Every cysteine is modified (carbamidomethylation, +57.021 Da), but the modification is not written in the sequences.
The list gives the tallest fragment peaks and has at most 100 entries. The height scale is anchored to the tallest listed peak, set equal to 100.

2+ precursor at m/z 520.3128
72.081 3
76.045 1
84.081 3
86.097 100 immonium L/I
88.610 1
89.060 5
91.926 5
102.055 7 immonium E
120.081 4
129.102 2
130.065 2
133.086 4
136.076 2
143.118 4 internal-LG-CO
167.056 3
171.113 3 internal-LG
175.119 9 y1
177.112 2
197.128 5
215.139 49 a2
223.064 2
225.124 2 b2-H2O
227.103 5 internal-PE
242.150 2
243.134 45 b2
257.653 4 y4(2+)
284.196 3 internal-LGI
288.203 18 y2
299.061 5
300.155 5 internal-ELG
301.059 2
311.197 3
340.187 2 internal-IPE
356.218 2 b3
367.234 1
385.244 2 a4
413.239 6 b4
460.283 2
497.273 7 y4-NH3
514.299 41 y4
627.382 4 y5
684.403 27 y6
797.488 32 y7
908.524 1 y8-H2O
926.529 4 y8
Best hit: LELGIPELR (near certain)
Modifications: none
Formula: C47H82N12O14
Error: +3.6 ppm
Intensity explained: 87%
Neutral mass: 1038.611 Da

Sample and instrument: Sample conditions: organism: SEM1b microbial consortium (Ruminiclostridium thermocellum, Coprothermobacter proteolyticus, Methanothermobacter thermautotrophicus and others); material: cells from culture; medium: spruce cellulose medium; time: 13 h. Digestion protease: trypsin. The fragmentation method was HCD, and the measurements were made on Q Exactive.